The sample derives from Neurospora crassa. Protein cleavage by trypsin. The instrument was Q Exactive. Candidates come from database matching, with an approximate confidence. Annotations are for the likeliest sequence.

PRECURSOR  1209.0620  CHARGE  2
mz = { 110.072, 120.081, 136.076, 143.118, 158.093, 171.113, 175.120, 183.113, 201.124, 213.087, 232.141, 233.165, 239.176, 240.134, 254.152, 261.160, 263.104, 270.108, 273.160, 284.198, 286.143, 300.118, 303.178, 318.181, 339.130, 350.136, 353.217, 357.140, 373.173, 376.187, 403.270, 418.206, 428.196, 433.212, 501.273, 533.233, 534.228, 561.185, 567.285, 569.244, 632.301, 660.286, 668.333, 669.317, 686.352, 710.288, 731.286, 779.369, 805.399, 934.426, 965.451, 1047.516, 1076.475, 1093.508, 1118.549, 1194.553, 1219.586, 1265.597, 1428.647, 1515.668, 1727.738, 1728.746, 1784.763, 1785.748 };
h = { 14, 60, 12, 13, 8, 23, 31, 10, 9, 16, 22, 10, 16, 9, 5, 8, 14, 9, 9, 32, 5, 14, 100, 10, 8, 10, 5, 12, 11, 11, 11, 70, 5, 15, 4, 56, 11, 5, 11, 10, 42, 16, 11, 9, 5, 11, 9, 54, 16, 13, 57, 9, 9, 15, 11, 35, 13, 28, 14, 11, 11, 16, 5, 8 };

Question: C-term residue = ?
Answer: R, that is, arginine.

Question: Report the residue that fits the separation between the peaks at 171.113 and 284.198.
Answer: The observed gap, 113.085, agrees with the residue mass of leucine or isoleucine (L/I), 113.084.

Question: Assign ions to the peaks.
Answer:
120.08 imm(F)
136.08 imm(Y)
143.12 a2
158.09 y1-17
171.11 b2
175.12 y1
213.09 int PD
232.14 y2
233.17 int LF-28
261.16 int LF
263.10 int FD
270.11 int GPD
284.20 b3
300.12 int PDS
303.18 y3
318.18 int GLF
350.14 int FDS
357.14 int DSGP
376.19 int LFD
418.21 y4
433.21 int GLFD
533.23 y5
632.30 y6
779.37 y7
965.45 y8
1076.48 y9-17
1093.51 y9
1194.55 y10
1265.60 y11
1428.65 y12

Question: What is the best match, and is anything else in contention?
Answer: LGLFDSGPDSYATQWFVDDAGR
Probability correct: 99%

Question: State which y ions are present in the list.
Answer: y1, y2, y3, y4, y5, y6, y7, y8, y9, y10, y11 and y12.